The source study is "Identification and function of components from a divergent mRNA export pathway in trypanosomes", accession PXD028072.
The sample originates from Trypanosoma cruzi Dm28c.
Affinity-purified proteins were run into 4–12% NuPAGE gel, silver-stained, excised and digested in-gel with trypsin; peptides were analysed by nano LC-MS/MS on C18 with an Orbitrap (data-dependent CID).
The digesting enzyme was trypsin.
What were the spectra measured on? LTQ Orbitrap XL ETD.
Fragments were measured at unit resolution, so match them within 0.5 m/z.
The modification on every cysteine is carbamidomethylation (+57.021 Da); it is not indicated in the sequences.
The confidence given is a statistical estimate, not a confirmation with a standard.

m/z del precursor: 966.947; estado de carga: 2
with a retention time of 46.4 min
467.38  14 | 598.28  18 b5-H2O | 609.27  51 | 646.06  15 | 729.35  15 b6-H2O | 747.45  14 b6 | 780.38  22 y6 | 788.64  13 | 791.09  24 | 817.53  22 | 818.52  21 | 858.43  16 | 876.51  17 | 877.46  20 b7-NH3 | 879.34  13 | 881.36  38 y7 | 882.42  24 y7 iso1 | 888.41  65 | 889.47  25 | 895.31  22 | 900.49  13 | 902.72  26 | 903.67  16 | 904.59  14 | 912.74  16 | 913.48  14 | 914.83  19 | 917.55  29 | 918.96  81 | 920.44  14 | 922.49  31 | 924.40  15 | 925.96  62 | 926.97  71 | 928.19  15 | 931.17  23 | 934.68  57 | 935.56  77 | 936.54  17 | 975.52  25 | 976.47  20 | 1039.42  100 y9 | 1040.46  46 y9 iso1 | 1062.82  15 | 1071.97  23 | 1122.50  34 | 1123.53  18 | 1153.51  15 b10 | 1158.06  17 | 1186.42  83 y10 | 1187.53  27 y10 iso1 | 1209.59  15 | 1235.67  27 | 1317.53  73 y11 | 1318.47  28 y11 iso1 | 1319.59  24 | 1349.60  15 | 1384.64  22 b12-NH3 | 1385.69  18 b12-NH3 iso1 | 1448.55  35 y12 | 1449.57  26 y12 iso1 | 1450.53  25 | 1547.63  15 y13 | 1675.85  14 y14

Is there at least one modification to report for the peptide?
Yep: oxidation on M11.

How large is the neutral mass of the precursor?
Computed: 1931.879 Da. Method: (m/z − 1.00728) × 2.

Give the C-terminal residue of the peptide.
Arginine (R)

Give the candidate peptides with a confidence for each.
1. EKQVMMFSATM[Oxidation]TDELR	99%

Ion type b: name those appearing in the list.
b6 and b10.